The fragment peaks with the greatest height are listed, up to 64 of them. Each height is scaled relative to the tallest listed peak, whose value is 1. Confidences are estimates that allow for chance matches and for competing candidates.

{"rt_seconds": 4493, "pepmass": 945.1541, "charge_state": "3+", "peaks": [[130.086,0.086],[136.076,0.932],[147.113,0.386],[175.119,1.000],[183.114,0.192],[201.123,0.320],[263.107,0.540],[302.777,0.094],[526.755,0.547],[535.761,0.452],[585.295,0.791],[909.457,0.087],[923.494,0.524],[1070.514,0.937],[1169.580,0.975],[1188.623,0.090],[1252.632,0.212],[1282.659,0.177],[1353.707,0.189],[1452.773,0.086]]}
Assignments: 1169.580 b11, 1070.514 b10, 585.295 b11 2+, 526.755 b10-H2O 2+, 923.494 p-CH4SO 3+, 535.761 b10 2+, 147.113 y1, 201.123 int VT, 1252.632 y10, 183.114 int VT-H2O, 1353.707 b13, 1282.659 b12, 909.457 y7, 130.086 y1-NH3, 1452.773 b14
Matches:
- SVRPN[Deamidated]DEVTAVLAVQTELKEC[Carbamidomethyl]M[Oxidation]VVK via the M+1 peak, probability 0.80
- SVRPN[Deamidated]DEVTAVLAVQ[Deamidated]TELKEC[Carbamidomethyl]M[Oxidation]VVK, probability 0.05
Observed mass: 2832.440 Da (M+1 peak)

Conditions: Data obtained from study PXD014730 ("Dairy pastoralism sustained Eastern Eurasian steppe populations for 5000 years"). The sample was obtained from Homo sapiens. Ancient dental calculus from individuals at archaeological sites in the Eastern Eurasian steppe was analysed by shotgun proteomics to detect dietary milk proteins. The aim was to date the onset of ruminant and horse dairying across about 5000 years. Sample conditions: material: dental calculus; extract: demineralized, SP3 protein extraction. Cleaved with trypsin. MS instrument: Q Exactive.